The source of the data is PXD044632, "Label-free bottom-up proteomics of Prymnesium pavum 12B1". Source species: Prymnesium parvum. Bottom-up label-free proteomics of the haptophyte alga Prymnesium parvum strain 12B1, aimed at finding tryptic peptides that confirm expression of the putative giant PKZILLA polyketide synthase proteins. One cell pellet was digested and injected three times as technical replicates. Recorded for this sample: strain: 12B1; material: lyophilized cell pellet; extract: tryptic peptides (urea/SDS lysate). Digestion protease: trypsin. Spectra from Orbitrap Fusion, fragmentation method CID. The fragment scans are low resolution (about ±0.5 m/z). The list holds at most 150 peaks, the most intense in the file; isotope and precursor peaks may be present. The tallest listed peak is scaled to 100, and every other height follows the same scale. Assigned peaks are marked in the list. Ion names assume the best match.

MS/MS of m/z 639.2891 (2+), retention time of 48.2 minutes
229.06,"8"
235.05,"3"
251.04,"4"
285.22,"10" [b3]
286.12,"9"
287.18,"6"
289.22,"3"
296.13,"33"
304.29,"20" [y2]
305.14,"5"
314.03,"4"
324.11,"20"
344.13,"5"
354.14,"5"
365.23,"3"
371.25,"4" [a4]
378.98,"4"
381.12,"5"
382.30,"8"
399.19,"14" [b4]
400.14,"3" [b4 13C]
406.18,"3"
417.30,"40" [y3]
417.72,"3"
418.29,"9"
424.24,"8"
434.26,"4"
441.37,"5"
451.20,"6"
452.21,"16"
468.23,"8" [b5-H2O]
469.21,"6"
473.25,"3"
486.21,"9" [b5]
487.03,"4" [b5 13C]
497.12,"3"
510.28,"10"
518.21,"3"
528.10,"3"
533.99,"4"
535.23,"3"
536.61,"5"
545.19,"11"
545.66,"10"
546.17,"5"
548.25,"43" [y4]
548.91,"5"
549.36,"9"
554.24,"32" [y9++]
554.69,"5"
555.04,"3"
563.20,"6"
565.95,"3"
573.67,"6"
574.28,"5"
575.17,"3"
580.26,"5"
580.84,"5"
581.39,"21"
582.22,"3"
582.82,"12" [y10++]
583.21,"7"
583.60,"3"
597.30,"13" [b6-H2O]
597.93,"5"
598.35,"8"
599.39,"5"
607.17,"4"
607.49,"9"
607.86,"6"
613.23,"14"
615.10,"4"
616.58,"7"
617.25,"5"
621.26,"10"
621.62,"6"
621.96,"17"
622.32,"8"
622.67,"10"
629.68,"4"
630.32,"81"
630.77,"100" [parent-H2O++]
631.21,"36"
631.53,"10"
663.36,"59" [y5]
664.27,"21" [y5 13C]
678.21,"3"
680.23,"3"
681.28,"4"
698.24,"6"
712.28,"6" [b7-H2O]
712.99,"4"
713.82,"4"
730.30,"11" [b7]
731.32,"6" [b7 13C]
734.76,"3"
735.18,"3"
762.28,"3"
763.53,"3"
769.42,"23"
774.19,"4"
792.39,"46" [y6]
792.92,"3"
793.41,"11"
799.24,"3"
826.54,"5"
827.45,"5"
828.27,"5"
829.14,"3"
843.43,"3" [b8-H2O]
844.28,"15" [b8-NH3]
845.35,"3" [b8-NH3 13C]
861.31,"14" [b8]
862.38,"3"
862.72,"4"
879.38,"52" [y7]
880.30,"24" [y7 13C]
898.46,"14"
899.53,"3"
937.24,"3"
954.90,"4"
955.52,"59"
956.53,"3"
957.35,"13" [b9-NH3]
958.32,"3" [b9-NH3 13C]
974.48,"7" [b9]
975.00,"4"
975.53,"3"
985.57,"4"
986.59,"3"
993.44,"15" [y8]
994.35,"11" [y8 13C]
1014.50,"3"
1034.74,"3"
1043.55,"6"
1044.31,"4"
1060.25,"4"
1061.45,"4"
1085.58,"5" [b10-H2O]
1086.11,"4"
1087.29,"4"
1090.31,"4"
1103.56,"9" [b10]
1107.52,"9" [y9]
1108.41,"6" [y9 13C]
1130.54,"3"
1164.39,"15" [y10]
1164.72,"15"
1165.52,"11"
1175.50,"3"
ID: IGNNSEDMLER (high, 99%)
Mods: none | Elemental formula: C50H84N16O21S | Monoisotopic mass: 1276.5718 Da | Precursor error: -6.3 ppm | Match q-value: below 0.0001 | Protein's organism: Prymnesium parvum | Residues the ladder does not order: none